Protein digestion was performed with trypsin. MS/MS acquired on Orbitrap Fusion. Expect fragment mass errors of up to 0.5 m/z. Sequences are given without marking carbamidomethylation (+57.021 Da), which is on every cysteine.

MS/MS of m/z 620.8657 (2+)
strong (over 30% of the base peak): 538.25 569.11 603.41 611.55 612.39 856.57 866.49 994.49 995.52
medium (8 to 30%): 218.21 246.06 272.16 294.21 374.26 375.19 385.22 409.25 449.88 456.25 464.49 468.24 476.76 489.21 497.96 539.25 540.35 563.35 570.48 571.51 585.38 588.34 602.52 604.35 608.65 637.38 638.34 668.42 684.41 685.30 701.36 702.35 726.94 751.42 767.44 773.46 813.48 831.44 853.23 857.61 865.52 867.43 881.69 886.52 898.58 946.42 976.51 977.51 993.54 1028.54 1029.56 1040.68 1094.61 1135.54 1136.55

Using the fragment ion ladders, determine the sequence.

Precursor m/z 620.8657 at 2+ works out to 1239.717 Da neutral mass.

The y series is read from the C-terminus and starts from water plus a proton (19.018):
y 375.19: +356.17 = a gap, left open
y 702.35: +327.16 = a gap, left open
y 773.46: +71.11 = A
y 886.52: +113.06 = L/I
y 1028.54: +142.02 = perhaps A + A
Interval from the last y ion to the full peptide (MH+): 212.18 = a gap that fits D + P, or L/I + V (order open)

b series from the N-terminal end, starting value H+ (1.007):
b 468.24: +467.23 = a gap, left open
b 767.44: +299.20 = a gap that fits L/I + W (order open)
b 866.49: +99.05 = V
b 1094.61: +228.12 = a gap that fits D + L/I, or E + V, or M + P, or N + N (order open)
Difference between MH+ less water and the last b ion: 128.10 = K/Q

Given the precursor mass, the b ion at 767.44 and the y ion at 702.35 break bonds that are 228.06 apart: a gap that fits D + L/I, or E + V, or M + P, or N + N (order open)

Combined: [212.18 Da][142.02 Da]LA[228.06 Da]V[228.12 Da](K/Q). These steps give only the mass of each gap. I and L are not distinguished.

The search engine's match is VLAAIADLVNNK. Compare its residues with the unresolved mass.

212.18: VL, 212.152 by calculation
142.02: AA, 142.074 by calculation
228.06: DL, 228.111 by calculation
228.12: NN, 228.086 by calculation
Peptide mass: 1239.719 Da (calculated).

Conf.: 99%
Matched peaks: 611.55 -> precursor-H2O²⁺, 866.49 -> b9, 702.35 -> y6, 773.46 -> y7, 1028.54 -> y10, 867.43 -> b9 iso1, 375.19 -> y3, 685.30 -> y6-NH3, 767.44 -> b8, 571.51 -> y11²⁺, 1029.56 -> y10 iso1, 456.25 -> y4-H2O, 886.52 -> y8, 1094.61 -> b11, 468.24 -> b5